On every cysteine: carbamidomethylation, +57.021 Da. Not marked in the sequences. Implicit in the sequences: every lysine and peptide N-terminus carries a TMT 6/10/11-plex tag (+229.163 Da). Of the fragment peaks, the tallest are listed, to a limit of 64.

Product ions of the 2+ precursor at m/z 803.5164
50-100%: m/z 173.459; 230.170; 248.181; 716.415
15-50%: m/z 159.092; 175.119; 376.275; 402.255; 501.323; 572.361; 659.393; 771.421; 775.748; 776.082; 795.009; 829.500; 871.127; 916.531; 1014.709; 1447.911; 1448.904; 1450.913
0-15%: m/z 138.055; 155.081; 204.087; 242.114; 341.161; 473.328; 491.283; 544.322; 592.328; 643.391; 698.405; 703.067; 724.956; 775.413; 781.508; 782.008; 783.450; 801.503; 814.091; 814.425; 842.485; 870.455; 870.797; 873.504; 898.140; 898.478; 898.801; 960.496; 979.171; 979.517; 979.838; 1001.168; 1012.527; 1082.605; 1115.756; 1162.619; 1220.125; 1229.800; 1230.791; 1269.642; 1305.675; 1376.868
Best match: FNTPALKK
Est. probability: 90%
Mods: only the fixed ones; Formula: C67[13C]12H131N14[15N]3O17; Error: -2.5 ppm; Intensity explained: 16%; Bond coverage: 5 of 7; Source protein: Tyrosine--tRNA ligase, cytoplasmic (YARS1, P54577); Protein positions: 328-335; Observed mass: 1605.018 Da
Peak annotations: {"230.170": "tag ion", "376.275": "y1", "491.283": "b2", "592.328": "b3", "795.009": "precursor-NH3 2+", "873.504": "b6", "1014.709": "y5", "1115.756": "y6", "1229.800": "y7"}

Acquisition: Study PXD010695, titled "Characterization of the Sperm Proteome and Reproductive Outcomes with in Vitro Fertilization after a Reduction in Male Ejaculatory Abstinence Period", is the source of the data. Sample organism: Homo sapiens. Experimental condition: material: sperm from semen; clinical group: normal. enzyme=trypsin. The fragmentation method was HCD, and the measurements were made on Orbitrap Fusion.